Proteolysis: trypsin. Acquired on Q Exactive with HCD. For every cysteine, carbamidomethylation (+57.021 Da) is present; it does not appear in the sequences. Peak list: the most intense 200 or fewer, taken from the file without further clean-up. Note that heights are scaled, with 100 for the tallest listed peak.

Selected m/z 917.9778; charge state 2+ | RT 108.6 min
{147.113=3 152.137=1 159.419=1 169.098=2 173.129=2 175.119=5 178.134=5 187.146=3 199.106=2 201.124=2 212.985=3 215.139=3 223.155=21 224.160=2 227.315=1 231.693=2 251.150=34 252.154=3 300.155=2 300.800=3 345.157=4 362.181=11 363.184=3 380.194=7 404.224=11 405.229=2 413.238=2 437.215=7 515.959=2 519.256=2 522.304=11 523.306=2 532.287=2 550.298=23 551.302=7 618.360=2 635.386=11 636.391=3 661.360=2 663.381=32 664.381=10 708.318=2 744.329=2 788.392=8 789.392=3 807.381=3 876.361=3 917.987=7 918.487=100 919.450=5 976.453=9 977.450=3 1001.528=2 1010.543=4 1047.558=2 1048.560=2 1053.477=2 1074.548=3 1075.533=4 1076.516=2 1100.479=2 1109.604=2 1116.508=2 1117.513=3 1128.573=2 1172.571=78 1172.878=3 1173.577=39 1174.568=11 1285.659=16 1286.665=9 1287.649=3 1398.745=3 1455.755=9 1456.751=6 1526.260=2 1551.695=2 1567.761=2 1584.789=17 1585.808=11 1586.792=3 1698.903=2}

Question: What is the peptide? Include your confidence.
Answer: HLEGLLPVGMPTADTQR
Chance of being right: 99%

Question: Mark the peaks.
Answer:
175.119 y1
199.106 int(PT)
223.155 a2
224.160 a2 M+1
251.150 b2
252.154 b2 M+1
300.155 int(LEG)
362.181 b3-H2O
363.184 b3-H2O M+1
380.194 b3
404.224 y3
405.229 y3 M+1
413.238 int(LEGL)
437.215 b4
519.256 y4
522.304 a5
523.306 a5 M+1
532.287 b5-H2O
550.298 b5
551.302 b5 M+1
635.386 a6
636.391 a6 M+1
663.381 b6
664.381 b6 M+1
788.392 y7
789.392 y7 M+1
976.453 y9
977.450 y9 M+1
1047.558 b10
1048.560 b10 M+1
1075.533 y10
1172.571 y11
1173.577 y11 M+1
1285.659 y12
1286.665 y12 M+1
1398.745 y13
1455.755 y14
1456.751 y14 M+1
1567.761 y15-NH3
1584.789 y15

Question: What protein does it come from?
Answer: Sodium-coupled neutral amino acid transporter 3 (Slc38a3, Q9JHZ9), residues 18 to 34.